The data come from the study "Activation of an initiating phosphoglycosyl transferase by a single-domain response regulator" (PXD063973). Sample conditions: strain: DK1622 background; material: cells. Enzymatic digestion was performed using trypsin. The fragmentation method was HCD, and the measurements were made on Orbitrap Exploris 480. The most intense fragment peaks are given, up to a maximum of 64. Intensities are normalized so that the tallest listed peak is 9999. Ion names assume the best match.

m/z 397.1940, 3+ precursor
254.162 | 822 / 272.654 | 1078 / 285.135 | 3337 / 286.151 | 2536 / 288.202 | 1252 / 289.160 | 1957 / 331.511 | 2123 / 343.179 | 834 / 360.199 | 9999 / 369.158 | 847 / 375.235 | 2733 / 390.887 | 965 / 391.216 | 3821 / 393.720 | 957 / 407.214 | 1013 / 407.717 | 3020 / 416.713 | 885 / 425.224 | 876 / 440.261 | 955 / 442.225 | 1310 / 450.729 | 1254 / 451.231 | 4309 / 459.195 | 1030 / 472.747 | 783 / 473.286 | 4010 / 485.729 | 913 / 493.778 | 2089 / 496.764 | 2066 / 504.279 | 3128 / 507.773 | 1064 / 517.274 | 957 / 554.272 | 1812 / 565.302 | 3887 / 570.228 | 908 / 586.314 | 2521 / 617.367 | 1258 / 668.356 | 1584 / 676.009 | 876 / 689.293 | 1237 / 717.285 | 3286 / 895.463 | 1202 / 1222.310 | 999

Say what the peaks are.
285.14 b2
289.16 y2
343.18 y3-NH3
360.20 y3
459.20 b4
473.29 y4
570.23 b5-H2O
689.29 a6
717.29 b6

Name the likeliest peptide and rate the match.
FHSSEELANR (90%)

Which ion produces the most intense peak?
The peak at m/z 360.199 is the ion y3, which here means the last 3 residues (ANR), charge 1+.

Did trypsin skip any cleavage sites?
None present.

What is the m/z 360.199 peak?
m/z 360.199: y3, the last 3 residues (ANR), charge 1+.